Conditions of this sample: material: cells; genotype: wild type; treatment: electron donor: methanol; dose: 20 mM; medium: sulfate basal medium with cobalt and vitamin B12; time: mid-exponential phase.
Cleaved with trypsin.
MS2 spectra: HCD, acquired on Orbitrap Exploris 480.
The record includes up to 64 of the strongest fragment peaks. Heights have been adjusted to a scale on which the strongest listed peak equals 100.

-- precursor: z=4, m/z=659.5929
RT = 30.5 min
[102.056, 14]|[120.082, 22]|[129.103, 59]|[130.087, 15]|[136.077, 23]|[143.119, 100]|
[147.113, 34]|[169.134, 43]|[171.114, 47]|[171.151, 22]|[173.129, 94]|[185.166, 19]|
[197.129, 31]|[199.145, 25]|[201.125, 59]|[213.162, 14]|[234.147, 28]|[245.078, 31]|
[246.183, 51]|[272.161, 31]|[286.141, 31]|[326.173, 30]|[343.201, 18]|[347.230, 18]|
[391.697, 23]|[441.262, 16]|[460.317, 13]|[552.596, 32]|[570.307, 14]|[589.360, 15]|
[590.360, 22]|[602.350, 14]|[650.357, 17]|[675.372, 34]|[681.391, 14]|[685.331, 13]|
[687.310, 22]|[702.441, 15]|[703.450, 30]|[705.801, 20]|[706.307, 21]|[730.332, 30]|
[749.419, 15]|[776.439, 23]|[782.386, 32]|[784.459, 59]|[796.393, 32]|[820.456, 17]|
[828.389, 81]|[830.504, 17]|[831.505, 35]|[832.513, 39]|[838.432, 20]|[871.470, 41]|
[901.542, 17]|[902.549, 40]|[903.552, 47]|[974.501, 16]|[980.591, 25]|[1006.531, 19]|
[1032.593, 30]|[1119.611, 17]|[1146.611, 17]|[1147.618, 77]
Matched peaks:
| m/z | ion |
|---|---|
| 102.056 | imm. E |
| 129.103 | y1-H2O |
| 130.087 | y1-NH3 |
| 136.077 | imm. Y |
| 147.113 | y1 |
| 173.129 | a2 |
| 201.125 | b2 |
| 246.183 | y2 |
| 272.161 | b3 |
| 326.173 | internal EPV |
| 343.201 | b4 |
| 441.262 | b9^2 |
| 552.596 | y14^3 |
| 675.372 | y6 |
| 687.310 | internal PVEVM[+15.9949]D |
| 730.332 | y12^2 |
| 776.439 | b15^2 |
| 784.459 | b8 |
| 796.393 | y14-CH4SO^2 |
| 828.389 | y14^2 |
| 838.432 | y7 |
| 980.591 | b10 |
Likeliest peptide: SLAALAKEPVPVEVM[+15.9949]DMYGEKDVK (weak) or SLAALAKEPVPVEVMDM[+15.9949]YGEKDVK (very weak)
The peaks do not settle the modification site.
From protein: Malate dehydrogenase (C3Y92_04735, A0A4P6HIF0)
Position in protein: 348-371
Probable second peptide in the scan: GLDEAQLELLSK/2 at m/z 658.36, with b2 171.114, y2 234.147, b3 286.141, y3 347.230, y4 460.317, y5 589.360, y6 702.441, y7 830.504, y8 901.542